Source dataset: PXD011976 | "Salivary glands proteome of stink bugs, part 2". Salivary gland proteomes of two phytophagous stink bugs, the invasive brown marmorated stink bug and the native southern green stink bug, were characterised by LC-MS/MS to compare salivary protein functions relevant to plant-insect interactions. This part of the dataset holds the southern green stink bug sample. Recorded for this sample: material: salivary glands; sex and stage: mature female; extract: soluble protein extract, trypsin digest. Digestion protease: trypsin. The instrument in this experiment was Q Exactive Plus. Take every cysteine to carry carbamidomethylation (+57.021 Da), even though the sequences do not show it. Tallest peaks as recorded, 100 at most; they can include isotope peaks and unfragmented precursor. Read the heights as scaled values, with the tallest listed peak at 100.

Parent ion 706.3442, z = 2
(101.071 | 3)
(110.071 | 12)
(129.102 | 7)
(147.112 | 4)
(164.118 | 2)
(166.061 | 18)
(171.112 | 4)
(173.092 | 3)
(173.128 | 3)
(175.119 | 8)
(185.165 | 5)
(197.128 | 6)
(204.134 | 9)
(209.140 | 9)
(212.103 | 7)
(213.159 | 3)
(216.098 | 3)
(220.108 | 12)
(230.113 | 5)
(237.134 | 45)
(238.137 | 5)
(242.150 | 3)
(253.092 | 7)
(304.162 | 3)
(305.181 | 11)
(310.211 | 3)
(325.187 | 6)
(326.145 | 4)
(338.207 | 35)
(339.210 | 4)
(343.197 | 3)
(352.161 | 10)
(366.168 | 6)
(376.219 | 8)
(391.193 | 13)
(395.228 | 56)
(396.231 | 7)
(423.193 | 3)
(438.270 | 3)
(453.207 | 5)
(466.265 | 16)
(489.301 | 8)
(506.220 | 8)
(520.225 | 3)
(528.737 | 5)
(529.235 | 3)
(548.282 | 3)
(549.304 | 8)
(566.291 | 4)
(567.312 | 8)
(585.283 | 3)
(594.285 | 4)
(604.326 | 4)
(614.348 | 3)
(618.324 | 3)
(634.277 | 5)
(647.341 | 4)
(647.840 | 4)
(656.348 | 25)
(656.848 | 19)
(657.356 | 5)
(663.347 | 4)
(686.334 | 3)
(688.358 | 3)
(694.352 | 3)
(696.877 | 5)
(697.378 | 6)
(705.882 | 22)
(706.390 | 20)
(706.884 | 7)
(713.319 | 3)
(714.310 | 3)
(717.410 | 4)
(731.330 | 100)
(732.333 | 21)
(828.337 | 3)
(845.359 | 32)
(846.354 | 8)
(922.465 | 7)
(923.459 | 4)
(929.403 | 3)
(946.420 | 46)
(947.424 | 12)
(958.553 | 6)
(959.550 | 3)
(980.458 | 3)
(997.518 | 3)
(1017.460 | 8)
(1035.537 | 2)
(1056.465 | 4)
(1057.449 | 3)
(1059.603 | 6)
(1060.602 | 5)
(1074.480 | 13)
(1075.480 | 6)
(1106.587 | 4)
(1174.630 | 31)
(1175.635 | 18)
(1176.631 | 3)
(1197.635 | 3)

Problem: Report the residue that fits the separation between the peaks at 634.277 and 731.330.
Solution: A gap of 97.053 fits proline (P), residue mass 97.053.

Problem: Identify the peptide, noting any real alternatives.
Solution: [Gln->pyro-Glu]-QILGATNPQDSER (99%)

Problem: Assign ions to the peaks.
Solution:
mz,ion
101.07,immonium Q
171.11,int LG
173.09,int AT
175.12,y1
197.13,a2
212.10,int NP
216.10,int TN
230.11,int GAT
242.15,int LGA
304.16,y2
310.21,a3
338.21,b3
339.21,b3 iso1
343.20,int LGAT
366.17,y6++
391.19,y3
395.23,b4
396.23,b4 iso1
423.19,y7++
438.27,a5
466.27,b5
506.22,y4
528.74,y10-H2O++
529.24,y10-H2O++ iso1
549.30,b6-H2O
567.31,b6
585.28,y11-H2O++
594.29,y11++
634.28,y5
663.35,b7-H2O
713.32,y6-H2O
714.31,y6-NH3
731.33,y6
732.33,y6 iso1
946.42,y8
947.42,y8 iso1
1017.46,y9
1056.47,y10-H2O
1057.45,y10-NH3
1074.48,y10
1075.48,y10 iso1
Likely co-fragmented peptide: VHDTIQLDIATGK, charge 2, m/z 705.88; its peaks: y1 147.11, y2 204.13, b2 237.13, y3 305.18, b3 352.16, y4 376.22, b4 453.21, y5 489.30, b5 566.29, y6 604.33, b6 694.35, y7 717.41, b8 922.47, y9 958.55, y10 1059.60, b10 1106.59, y11 1174.63